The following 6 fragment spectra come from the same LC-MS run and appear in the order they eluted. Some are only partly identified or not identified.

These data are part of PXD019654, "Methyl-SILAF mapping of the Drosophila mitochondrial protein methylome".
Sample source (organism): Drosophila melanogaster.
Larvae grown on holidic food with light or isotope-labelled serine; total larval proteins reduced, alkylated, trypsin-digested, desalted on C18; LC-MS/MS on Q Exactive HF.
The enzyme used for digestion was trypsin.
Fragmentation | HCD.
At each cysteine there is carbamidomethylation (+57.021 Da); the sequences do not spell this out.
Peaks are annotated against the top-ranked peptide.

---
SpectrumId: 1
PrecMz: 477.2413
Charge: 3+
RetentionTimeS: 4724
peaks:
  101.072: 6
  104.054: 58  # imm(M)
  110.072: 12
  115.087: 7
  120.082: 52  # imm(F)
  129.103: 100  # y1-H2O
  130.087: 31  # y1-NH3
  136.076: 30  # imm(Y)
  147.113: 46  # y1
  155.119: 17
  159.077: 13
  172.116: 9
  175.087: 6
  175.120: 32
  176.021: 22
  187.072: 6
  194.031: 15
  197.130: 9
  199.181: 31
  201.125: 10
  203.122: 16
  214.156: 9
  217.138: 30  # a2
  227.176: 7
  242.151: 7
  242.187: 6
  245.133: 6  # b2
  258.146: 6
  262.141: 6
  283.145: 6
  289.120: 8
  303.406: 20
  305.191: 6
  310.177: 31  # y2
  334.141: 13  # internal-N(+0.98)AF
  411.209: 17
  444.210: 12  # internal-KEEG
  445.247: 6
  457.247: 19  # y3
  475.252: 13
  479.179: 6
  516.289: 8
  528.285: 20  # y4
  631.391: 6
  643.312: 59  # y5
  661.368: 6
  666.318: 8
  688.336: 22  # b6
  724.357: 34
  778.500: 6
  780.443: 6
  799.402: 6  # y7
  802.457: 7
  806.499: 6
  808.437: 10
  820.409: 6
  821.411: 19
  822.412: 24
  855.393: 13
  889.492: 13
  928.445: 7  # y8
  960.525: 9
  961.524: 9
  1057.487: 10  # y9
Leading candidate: MLKEEGVN(+0.98)AFYK
Confidence in the match: 99%
PTMs: deamidation on N8
Theoretical neutral mass: 1428.6959 Da
Cleavages seen: 10 of 11
Taxon: Drosophila melanogaster
Order not fixed by the main ion series: M1-L2

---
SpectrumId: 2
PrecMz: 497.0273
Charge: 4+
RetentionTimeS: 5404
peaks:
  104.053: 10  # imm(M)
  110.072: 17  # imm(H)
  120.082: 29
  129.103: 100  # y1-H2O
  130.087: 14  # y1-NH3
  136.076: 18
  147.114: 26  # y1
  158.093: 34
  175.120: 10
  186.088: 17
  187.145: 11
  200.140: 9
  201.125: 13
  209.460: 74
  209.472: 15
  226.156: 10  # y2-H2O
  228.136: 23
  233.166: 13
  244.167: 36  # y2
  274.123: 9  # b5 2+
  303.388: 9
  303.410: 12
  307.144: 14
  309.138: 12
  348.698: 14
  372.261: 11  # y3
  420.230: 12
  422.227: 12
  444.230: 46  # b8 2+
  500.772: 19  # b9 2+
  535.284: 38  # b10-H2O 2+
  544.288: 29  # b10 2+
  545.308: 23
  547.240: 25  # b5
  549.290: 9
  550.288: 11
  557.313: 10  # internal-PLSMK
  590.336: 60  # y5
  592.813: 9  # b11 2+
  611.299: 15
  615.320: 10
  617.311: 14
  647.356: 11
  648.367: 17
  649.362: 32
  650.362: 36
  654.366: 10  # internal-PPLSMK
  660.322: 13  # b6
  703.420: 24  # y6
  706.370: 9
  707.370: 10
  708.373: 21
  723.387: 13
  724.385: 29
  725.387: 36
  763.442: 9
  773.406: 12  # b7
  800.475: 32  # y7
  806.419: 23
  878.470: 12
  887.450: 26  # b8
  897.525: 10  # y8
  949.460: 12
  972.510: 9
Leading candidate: SNHAHILNISPPLSMKPK picked at isotope +1
Confidence in the match: 99%
PTMs: none
Theoretical neutral mass: 1983.0724 Da
Cleavages seen: 12 of 17
Taxon: Drosophila melanogaster
Order not fixed by the main ion series: S1-H5, S14-M15

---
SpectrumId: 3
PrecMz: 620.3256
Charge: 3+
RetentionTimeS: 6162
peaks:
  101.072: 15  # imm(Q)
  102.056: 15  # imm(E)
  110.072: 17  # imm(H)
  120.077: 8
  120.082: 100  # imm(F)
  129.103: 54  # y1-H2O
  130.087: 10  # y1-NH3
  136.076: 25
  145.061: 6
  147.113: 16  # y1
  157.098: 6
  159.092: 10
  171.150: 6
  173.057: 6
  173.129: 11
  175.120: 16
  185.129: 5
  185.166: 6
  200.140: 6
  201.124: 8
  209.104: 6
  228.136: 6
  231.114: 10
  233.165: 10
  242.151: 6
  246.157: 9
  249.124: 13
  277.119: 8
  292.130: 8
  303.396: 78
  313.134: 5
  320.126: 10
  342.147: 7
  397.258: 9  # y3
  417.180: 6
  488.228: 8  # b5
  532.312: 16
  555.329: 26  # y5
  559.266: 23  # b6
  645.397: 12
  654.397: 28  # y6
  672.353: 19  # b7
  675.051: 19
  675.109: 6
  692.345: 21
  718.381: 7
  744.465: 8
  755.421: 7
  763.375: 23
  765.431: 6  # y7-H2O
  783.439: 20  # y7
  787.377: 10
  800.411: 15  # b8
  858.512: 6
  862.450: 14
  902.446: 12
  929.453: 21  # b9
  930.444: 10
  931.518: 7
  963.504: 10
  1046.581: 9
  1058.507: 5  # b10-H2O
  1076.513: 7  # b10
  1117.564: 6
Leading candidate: N(-17.03)GPVHAIQEFEVGTHLK
Confidence in the match: 70%

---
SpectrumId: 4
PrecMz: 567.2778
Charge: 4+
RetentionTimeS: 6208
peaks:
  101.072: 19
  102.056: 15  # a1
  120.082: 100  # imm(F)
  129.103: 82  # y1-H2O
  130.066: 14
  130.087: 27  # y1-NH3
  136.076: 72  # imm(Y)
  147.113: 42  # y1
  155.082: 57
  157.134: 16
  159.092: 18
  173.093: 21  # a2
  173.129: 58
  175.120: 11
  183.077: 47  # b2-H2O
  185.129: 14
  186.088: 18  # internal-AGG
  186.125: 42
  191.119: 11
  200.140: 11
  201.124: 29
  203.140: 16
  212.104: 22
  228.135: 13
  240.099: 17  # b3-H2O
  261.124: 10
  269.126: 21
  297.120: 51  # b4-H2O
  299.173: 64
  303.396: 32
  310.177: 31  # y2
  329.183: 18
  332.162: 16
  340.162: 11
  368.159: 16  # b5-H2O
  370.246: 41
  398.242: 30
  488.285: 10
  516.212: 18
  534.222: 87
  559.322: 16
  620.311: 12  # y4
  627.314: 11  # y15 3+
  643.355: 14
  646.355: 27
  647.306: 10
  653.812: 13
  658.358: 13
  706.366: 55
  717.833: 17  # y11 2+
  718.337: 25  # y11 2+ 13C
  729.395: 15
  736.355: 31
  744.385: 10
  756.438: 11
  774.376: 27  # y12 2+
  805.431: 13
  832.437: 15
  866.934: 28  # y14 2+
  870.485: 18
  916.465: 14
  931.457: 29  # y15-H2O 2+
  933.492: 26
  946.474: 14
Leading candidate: EAGGAFGKLEAAREEEYFYK picked at isotope +1
Confidence in the match: 90%
PTMs: none
Theoretical neutral mass: 2264.0750 Da
Cleavages seen: 7 of 19
Order not fixed by the main ion series: E1-A5, G7-K8, E10-E16, Y17-F18

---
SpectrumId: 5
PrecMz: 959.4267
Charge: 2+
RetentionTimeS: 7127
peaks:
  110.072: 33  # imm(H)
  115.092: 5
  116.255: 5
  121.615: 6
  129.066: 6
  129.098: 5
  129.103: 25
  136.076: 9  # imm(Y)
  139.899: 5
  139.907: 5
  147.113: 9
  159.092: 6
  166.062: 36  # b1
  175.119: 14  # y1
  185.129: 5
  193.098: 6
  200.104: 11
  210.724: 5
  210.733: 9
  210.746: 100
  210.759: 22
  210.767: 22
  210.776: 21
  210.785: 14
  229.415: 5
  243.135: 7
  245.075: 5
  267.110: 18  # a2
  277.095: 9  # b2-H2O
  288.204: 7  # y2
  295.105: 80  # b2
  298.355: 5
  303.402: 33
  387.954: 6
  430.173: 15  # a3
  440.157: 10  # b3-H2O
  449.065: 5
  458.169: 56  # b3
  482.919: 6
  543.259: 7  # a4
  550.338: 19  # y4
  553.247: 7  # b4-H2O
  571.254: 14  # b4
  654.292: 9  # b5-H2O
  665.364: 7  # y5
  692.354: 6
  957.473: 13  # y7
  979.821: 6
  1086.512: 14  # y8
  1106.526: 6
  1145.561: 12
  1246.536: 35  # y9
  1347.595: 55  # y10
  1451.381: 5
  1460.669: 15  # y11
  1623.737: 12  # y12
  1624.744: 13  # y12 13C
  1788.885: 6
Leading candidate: (+27.99)-HEYLTCEYEDYVLR
Confidence in the match: 90%
PTMs: formylation on the N-terminus
Theoretical neutral mass: 1916.8251 Da
Cleavages seen: 11 of 13
Taxon: Drosophila melanogaster
Order not fixed by the main ion series: Y8-E9, Y11-V12

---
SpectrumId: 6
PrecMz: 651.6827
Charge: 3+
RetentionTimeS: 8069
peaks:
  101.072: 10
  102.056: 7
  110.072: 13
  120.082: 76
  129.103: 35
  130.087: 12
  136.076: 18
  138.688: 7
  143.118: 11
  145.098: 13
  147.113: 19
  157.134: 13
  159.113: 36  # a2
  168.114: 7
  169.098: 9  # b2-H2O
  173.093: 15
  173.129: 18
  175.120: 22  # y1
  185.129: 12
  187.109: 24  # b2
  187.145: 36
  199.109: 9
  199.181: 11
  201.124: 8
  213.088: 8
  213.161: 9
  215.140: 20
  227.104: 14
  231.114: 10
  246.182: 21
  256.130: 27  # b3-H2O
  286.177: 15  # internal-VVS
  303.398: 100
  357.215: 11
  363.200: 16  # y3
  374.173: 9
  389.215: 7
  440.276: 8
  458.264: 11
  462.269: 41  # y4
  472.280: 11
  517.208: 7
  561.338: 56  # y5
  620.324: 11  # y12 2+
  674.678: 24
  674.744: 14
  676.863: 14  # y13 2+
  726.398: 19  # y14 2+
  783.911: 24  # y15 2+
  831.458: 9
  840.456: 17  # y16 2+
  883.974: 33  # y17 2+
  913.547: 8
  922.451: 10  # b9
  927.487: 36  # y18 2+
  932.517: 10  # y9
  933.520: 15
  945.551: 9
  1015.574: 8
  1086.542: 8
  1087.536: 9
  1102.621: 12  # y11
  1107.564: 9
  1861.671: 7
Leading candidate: VSSIDVLDAVGSNIVVSTR, carrying a sodium ion in place of a proton (+21.982 Da) at an undetermined site
Confidence in the match: 90%